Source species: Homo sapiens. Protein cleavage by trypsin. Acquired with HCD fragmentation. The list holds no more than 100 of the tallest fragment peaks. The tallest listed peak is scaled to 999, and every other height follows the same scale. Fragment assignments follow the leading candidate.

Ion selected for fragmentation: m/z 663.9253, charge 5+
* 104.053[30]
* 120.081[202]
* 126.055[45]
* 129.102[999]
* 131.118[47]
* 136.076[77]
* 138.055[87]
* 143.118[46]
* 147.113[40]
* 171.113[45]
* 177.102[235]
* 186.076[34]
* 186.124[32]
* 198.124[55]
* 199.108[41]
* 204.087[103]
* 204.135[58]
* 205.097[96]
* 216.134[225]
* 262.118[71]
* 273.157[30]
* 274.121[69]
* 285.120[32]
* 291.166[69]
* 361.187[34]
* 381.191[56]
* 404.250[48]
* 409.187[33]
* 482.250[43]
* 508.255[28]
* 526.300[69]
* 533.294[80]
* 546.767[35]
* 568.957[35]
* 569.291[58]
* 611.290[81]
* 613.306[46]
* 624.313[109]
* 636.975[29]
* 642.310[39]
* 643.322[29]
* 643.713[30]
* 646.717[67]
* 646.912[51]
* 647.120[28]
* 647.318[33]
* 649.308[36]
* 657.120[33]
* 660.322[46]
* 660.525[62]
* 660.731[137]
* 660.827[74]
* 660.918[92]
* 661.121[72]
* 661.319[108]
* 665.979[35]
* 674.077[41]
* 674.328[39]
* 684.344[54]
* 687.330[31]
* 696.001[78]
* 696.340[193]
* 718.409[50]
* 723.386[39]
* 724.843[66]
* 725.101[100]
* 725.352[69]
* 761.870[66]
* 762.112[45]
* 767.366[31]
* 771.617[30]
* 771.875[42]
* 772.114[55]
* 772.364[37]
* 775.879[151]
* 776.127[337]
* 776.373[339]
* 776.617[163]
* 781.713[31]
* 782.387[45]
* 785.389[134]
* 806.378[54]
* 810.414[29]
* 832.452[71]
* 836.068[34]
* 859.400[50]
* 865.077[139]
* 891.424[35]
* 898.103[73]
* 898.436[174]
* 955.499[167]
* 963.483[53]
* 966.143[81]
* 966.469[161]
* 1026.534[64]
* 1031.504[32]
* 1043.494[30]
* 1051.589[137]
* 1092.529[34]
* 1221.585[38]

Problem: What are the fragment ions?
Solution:
147.11: y(1) +K
204.14: y(2) +G
291.17: y(3) +S
404.25: y(4) +I
533.29: y(5) +E
718.41: y(7) +GK
832.45: y(8) +N
963.48: y(9) +M
482.25: y(9)^2
1092.53: y(10) +E
546.77: y(10)^2
1221.59: y(11) +E
611.29: y(11)^2
660.83: y(12)^2 +V
696.34: y(13)^2 +A
568.96: y(16)^3 +ANK
1043.49: y(19)^2 +HED
696.00: y(19)^3
781.71: y(21)^3 +EK
836.07: y(22)^3 +Y
865.08: y(23)^3 +S
898.10: y(24)^3 +V
966.14: y(26)^3 +GF
216.13: b(2) +SK
273.16: b(3) +G
624.31: b(6) +FGF
723.39: b(7) +V
810.41: b(8) +S
684.34: b(12)^2
806.38: b(14)^2 +ED
642.31: b(17)^3 +ANK
129.10: y(1)-H2O
186.12: y(2)-H2O
198.12: b(2)-H2O
199.11: b(2)-NH3
660.32: parent-H2O^5
660.53: parent-NH3^5
262.12: int. GFG
409.19: int. GFGF
104.05: immonium M
120.08: immonium F
136.08: immonium Y
569.29: y(16)^3 13C
660.73: parent-NH3^5 13C
898.44: y(24)^3 13C

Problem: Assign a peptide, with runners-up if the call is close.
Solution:
1. SKGFGFVSYEKHEDANKAVEEMNGKEISGK (0.99)

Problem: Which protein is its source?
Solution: Polyadenylate-binding protein 4 (PABPC4, Q13310), residues 230 to 259.